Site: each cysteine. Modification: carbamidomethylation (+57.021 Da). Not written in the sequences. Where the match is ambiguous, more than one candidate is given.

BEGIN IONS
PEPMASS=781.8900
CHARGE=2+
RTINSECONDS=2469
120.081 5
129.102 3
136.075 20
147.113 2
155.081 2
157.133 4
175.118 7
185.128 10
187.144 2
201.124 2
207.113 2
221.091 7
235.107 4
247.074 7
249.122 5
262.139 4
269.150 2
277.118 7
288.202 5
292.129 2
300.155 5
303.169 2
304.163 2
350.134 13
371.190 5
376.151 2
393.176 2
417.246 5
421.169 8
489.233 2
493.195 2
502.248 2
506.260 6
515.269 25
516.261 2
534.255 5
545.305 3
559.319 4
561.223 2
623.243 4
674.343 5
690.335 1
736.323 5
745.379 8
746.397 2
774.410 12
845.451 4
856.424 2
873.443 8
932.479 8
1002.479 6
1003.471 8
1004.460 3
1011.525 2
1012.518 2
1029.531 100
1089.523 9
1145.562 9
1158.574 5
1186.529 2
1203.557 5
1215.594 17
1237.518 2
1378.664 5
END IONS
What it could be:
- IAYGEPSASQAAELR (0.99)
Modified residues: none
Formula: C67H107N19O24
Monoisotopic mass: 1561.7736 Da
Mass error: -5.2 ppm
Bonds covered: 11 of 14
Source protein: ADP-ribose glycohydrolase MACROD1 (MACROD1, Q9BQ69)
Residues: 230-244
Taxon: Homo sapiens
Observed mass: 1561.765 Da
Residues the ladder does not order: I1-A2, S9-Q10
Peak identities: Y immonium 136.075 | a2 157.133 | y1 175.118 | b2 185.128 | AY-CO internal 207.113 | YG internal 221.091 | AY internal 235.107 | y2 288.202 | AYG internal 292.129 | YGE internal 350.134 | y3 417.246 | AYGE internal 421.169 | y10-H2O^2+ 506.260 | y10^2+ 515.269 | b5 534.255 | y5 559.319 | y7 774.410 | y8 845.451 | y9 932.479 | b10 1004.460 | y10-H2O 1011.525 | y10 1029.531 | y11 1158.574 | y12 1215.594 | y13 1378.664

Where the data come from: Taxonomy: Homo sapiens. Fragmented by HCD.